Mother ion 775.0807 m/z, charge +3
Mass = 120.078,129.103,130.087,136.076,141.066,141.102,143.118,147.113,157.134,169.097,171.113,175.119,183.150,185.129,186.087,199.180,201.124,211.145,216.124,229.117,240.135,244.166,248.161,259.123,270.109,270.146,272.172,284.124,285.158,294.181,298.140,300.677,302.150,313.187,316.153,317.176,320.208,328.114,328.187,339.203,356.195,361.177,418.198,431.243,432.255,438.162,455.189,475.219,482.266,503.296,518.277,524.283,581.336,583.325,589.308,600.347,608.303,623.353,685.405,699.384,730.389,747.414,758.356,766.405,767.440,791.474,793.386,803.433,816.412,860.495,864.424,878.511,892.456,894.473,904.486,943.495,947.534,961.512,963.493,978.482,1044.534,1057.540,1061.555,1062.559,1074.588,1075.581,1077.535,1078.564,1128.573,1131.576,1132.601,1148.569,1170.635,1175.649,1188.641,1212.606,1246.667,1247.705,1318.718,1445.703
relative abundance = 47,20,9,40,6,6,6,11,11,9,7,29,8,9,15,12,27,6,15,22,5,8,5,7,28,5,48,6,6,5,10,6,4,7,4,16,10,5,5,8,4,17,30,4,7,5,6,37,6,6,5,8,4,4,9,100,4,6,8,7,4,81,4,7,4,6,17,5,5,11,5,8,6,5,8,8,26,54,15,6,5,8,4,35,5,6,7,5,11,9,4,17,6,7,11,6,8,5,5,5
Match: ANPGDPLQANVAIDSLFPAASVR
Confidence: 99%
Alternative assignments: nothing close
Modifications: none
Formula: C102H163N29O33
Monoisotopic mass: 2322.1968 Da
Error: +10.1 ppm
Cleavages seen: 14 of 22
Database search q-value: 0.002
Protein match: IPTL-CTERM protein sorting domain-containing protein (MELA_00855, A0A564ZIL9)
Position in protein: 85-107
Organism: Candidatus Methylomirabilis
Measured neutral mass: 2322.220 Da
Interpreted peaks: 120.078 (immonium F), 175.119 (y1), 186.087 (b2), 240.135 (internal-PAA), 270.109 (internal-PGD), 285.158 (internal-ANV), 298.140 (internal-IDS-H2O), 300.677 (y6 2+), 313.187 (internal-LQA), 316.153 (internal-IDS), 339.203 (internal-PLQ), 356.195 (internal-ANVA), 432.255 (y4), 438.162 (b5-NH3), 455.189 (b5), 503.296 (y5), 524.283 (internal-PLQAN), 583.325 (y6-NH3), 600.347 (y6), 608.303 (internal-PGDPLQ), 623.353 (internal-PLQANV), 730.389 (y14 2+), 747.414 (y7), 793.386 (b8), 860.495 (y8), 864.424 (b9), 947.534 (y9), 1044.534 (y10-H2O), 1062.559 (y10), 1077.535 (b11), 1148.569 (b12), 1175.649 (y11), 1246.667 (y12), 1445.703 (b15-H2O)

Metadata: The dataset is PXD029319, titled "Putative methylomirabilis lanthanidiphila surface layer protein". The sample analysed here came from Candidatus Methylomirabilis lanthanidiphila. The study asks what gives Methylomirabilis lanthanidiphila its polygonal cell shape and identifies its surface layer (S-layer) protein. S-layer patches were enriched from an anaerobic methane-oxidizing bioreactor enrichment culture by SDS boiling and ultracentrifugation, then digested in solution and analysed by shotgun proteomics, including a check for glycosylation. Experimental condition: material: enriched S-layer patches from bioreactor enrichment culture; medium: nitrite mineral medium with methane; extract: S-layer enrichment (SDS boiling, ultracentrifugation). Peptides were produced with trypsin as the protease. The peptides were measured on Q Exactive.